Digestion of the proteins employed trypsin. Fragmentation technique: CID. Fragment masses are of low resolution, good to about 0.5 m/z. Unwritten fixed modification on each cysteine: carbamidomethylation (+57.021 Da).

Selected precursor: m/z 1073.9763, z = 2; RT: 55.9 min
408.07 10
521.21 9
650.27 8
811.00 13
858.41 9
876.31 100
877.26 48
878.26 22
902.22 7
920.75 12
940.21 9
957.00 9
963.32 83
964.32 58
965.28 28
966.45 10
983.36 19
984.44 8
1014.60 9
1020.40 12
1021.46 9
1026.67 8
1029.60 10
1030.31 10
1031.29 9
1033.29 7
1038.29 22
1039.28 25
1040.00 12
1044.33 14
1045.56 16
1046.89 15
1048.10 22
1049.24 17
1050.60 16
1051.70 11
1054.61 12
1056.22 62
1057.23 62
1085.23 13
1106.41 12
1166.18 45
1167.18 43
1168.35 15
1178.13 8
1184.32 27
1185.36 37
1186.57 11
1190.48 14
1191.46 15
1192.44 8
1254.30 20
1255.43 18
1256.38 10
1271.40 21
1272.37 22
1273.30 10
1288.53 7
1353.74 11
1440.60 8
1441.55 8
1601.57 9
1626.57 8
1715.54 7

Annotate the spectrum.
408.07 [y3], 521.21 [y4], 650.27 [y5], 876.31 [y7], 963.32 [y8], 1190.48 [y10], 1353.74 [y11], 1440.60 [y12], 1715.54 [y14], 1184.32 [b10], 1271.40 [b11], 1626.57 [b14], 940.21 [b8-NH3], 1254.30 [b11-NH3], 858.41 [y14^2+ or y7-H2O], 877.26 [y7 13C], 964.32 [y8 13C], 1255.43 [b11-NH3 13C], 1441.55 [y12 13C]

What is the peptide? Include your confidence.
FANVDCSYNLSPEELCTK (secure, 99%)

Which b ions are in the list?
b10, b11 and b14.

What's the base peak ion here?
That peak, m/z 876.31, is y7: the last 7 residues (PEELCTK), charge 1+.

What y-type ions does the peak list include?
y3, y4, y5, y7, y8, y10, y11, y12 and y14.

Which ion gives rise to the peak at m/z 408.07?
m/z 408.07, ion y3, the last 3 residues (CTK), charge 1+.